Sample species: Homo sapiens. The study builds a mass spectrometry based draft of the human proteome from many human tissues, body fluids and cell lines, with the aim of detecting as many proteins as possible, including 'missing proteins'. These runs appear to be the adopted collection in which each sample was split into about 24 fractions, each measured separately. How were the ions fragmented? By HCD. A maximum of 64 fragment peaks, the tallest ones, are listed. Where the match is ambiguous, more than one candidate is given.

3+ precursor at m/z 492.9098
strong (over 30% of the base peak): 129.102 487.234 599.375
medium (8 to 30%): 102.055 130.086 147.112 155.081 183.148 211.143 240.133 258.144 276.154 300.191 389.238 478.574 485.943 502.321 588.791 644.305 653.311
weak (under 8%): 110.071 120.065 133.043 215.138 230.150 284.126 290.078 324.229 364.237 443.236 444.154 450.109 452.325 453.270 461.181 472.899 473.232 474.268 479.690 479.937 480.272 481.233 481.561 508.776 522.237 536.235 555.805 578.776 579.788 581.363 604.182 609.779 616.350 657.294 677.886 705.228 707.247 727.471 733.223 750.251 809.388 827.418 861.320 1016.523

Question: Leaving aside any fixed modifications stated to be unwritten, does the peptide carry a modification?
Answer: Yes. On the peptide: carbamylation on the N-terminus, carbamidomethylation on C3 and carbamidomethylation on C4.

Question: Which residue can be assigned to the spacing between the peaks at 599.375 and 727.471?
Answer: The gap equals 128.096 and corresponds to lysine (K), which has a residue mass of 128.095.

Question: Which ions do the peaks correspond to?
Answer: 129.102 = y1-H2O; 487.234 = parent-NH3³⁺; 599.375 = y5; 147.112 = y1; 653.311 = y10²⁺; 130.086 = y1-NH3; 300.191 = y5²⁺; 644.305 = y10-H2O²⁺; 102.055 = imm. E; 276.154 = y2; 258.144 = y2-H2O; 211.143 = internal-PL; 502.321 = y4; 588.791 = y9²⁺; 183.148 = internal-PL-CO; 389.238 = y3; 733.223 = b5-NH3; 861.320 = b6-NH3; 508.776 = y8²⁺; 324.229 = internal-PLL; 750.251 = b5; 453.270 = internal-PLLE; 657.294 = b10-NH3²⁺; 581.363 = y5-H2O; 450.109 = internal-EC(+57.02)C(+57.02); 290.078 = internal-EC(+57.02); 444.154 = b3-NH3; 604.182 = b4-NH3; 536.235 = b8-NH3²⁺; 727.471 = y6; 452.325 = internal-KPLL; 364.237 = y6²⁺; 479.690 = b7-NH3²⁺; 461.181 = b3; 133.043 = imm. C(cam); 579.788 = y9-H2O²⁺; 284.126 = b2-NH3

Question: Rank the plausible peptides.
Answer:
* (+43.01)-KEC(+57.02)C(+57.02)EKPLLEK: 0.99

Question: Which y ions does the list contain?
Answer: y1, y2, y3, y4, y5, y6, y8, y9 and y10.

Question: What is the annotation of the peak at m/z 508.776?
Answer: Ion y8²⁺ is the peak at m/z 508.776: the last 8 residues (CEKPLLEK), charge 2+.

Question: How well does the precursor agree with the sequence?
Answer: The expected m/z is 492.9110, making the error -2.5 ppm.

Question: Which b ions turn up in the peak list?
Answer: b3 and b5.